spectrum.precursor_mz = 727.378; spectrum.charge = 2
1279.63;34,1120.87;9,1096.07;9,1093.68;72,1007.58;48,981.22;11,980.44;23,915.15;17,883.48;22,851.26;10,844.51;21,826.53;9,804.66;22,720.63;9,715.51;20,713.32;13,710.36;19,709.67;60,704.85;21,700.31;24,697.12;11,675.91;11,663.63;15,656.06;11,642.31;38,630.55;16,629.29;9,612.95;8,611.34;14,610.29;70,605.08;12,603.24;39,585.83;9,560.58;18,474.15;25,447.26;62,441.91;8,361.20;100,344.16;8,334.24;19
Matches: {"(ac)-GAYLYLQELWR": "firm"}
Calculated monoisotopic mass: 1452.7402 Da | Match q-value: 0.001 | Protein match: Ribosomal protein L15 (PAPYR_7334, A0ABQ8UDB3) | Position in protein: 2-12 | Species: Paratrimastix pyriformis | Precursor neutral mass: 1452.741 Da | Stretches of unproven order: G1-A2, L6-Q7
Fragment annotation: 334.24 (b3), 344.16 (y2-NH3), 361.20 (y2), 447.26 (b4), 474.15 (y3), 603.24 (y4), 610.29 (b5), 611.34 (b5 isotope), 642.31 (y9++), 826.53 (y6-H2O), 844.51 (y6), 980.44 (b8), 1007.58 (y7), 1093.68 (b9), 1279.63 (b10)

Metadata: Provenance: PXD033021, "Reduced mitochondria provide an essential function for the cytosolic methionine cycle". The sample analysed here came from Paratrimastix pyriformis. Conditions of this sample: material: cells; tmt channels: differential centrifugation subcellular fractions (LOPIT). The enzyme used for digestion was trypsin. Peptides were fragmented with CID and the spectra were recorded on Orbitrap Fusion. Fragment tolerance: 0.5 m/z.